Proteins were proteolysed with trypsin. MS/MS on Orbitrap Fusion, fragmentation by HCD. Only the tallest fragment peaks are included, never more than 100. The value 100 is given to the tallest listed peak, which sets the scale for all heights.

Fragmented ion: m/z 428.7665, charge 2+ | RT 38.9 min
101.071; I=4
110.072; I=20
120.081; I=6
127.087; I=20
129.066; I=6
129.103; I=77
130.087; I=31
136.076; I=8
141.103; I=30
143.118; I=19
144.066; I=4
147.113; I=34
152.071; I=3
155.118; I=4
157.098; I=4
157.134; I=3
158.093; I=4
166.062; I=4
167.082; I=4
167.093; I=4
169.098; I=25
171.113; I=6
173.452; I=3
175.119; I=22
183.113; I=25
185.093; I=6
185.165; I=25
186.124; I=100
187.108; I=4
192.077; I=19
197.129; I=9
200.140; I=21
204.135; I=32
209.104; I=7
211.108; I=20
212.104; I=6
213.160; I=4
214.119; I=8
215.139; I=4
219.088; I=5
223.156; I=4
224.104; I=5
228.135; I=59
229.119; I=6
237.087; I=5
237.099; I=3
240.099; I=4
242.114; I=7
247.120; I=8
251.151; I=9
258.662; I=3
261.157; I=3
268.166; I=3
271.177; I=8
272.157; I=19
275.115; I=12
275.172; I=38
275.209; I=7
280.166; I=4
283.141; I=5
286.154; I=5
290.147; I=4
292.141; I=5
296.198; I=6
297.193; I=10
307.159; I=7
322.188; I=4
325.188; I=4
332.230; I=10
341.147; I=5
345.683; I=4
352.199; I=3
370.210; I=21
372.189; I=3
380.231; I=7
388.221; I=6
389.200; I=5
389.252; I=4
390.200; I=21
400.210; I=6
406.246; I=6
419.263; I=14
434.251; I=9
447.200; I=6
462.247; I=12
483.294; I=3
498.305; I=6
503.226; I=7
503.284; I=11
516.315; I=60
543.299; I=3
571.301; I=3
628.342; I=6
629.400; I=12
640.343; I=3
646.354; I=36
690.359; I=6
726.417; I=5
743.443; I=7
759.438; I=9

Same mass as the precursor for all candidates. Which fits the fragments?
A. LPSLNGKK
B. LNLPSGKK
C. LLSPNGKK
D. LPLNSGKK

Chosen: B (LNLPSGKK).

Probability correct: 0.99
Fragment ions: 129.103 = y1-H2O, 130.087 = y1-NH3, 147.113 = y1, 200.140 = a2, 211.108 = b2-NH3, 224.104 = int PSG-H2O, 228.135 = b2, 242.114 = int PSG, 258.662 = y5²⁺, 275.209 = y2, 325.188 = int NLP, 332.230 = y3, 370.210 = int PSGK, 419.263 = y4, 498.305 = y5-H2O, 516.315 = y5, 629.400 = y6, 726.417 = y7-NH3, 743.443 = y7